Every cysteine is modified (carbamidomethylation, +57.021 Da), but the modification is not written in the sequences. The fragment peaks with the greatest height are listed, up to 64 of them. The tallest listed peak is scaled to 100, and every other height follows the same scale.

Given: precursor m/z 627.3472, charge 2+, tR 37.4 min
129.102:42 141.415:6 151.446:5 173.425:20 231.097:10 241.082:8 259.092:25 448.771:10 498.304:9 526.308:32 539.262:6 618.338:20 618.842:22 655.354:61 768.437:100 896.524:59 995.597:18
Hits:
  EEVKLETHIR: 99%
Modifications: none
Formula: C54H92N16O18
Matched intensity: 83%
Protein: Insulin-like growth factor 2 mRNA-binding protein 1 (IGF2BP1, Q9NZI8)
Position in protein: 484-493
Species: Homo sapiens
Observed mass: 1252.680 Da
Residues whose order the peaks leave open: T7-R10
Peak labels: 526.31: y4+, 655.35: y5+, 768.44: y6+, 896.52: y7+, 448.77: y7++, 995.60: y8+, 498.30: y8++, 259.09: b2+, 241.08: b2-H2O+, 231.10: a2+, 618.34: p-H2O++, 618.84: p-NH3++

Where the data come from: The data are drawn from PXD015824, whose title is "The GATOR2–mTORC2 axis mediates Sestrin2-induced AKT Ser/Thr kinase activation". The sample comes from Homo sapiens. Digest: trypsin. Tandem mass spectra were obtained on Orbitrap Fusion by means of HCD fragmentation.